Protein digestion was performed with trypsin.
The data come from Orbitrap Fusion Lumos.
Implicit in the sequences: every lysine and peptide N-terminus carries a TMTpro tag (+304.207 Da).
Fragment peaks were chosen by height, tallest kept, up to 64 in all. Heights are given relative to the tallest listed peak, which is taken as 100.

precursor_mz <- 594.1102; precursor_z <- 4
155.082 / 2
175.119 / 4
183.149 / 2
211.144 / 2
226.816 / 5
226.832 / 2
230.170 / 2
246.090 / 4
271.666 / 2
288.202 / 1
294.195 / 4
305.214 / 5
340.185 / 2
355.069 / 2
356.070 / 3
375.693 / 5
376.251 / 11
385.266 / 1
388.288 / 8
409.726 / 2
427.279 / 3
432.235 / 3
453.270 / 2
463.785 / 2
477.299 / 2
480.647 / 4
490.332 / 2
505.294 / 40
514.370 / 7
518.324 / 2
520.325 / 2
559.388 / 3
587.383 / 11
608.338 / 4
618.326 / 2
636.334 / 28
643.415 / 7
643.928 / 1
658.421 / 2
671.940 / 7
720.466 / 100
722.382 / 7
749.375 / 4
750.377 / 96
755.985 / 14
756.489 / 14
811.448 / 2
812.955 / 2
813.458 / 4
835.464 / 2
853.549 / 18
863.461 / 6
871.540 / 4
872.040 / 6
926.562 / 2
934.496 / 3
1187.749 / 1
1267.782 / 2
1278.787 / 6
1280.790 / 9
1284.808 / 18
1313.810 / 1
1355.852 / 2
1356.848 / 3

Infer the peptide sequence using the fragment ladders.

The 4+ precursor ion, m/z 594.1102, has neutral mass 2372.412 Da.

The y ladder begins at 19.018 (water plus a proton) and is read from the C-terminus:
y1 175.119: +156.101 = R
y2 288.202: +113.083 = L/I
y4 514.370: +226.168 = a mass that would fit L/I + L/I
y5 643.415: +129.045 = E
y7 853.549: +210.134 = a gap that could be L/I + P
Between the last y ion and the whole peptide (MH+): 1519.87 = a gap of unknown composition

b fragments, read from the N-terminus, starting with one proton (1.007):
b1 376.251: +375.244 = A with the terminal +304.21
b2 505.294: +129.043 = E
b3 636.334: +131.040 = M
b4 750.377: +114.043 = N
b5 863.461: +113.084 = L/I
b6 934.496: +71.035 = A

b 934.496 plus y 853.549 differs from the neutral mass plus two protons by 586.38 = a gap of unknown composition

Reading, N- to C-terminus: AEMNLA[586.38 Da][210.134 Da]E[226.168 Da]LR (unresolved stretches are given as masses). Any L could be I.

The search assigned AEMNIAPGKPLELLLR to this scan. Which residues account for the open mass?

PGK(+304.21) weighs 586.376, for the gap of 586.38.
PL weighs 210.137, for the gap of 210.134.
LL weighs 226.168, for the gap of 226.168.
Total: 2372.411 Da calculated, 2372.412 Da from the precursor.

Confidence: 99%
Identified fragments: 155.082: int. PG; 175.119: y1+; 183.149: int. PL-CO; 211.144: int. PL; 246.090: int. MN; 288.202: y2+; 305.214: intact tag; 340.185: int. PLE; 376.251: b1+; 427.279: y7++; 453.270: int. PLEL; 477.299: a2+; 480.647: y10+++; 490.332: int. GK; 505.294: b2+; 514.370: y4+; 587.383: int. PGK; 608.338: a3+; 618.326: b3-H2O+; 636.334: b3+; 643.415: y5+; 658.421: int. APGK; 671.940: y9++; 720.466: y10++; 722.382: a4+; 750.377: b4+; 755.985: y11++; 756.489: y11++ isotope; 835.464: a5+; 853.549: y7+; 863.461: b5+; 926.562: y14-NH3++; 934.496: b6+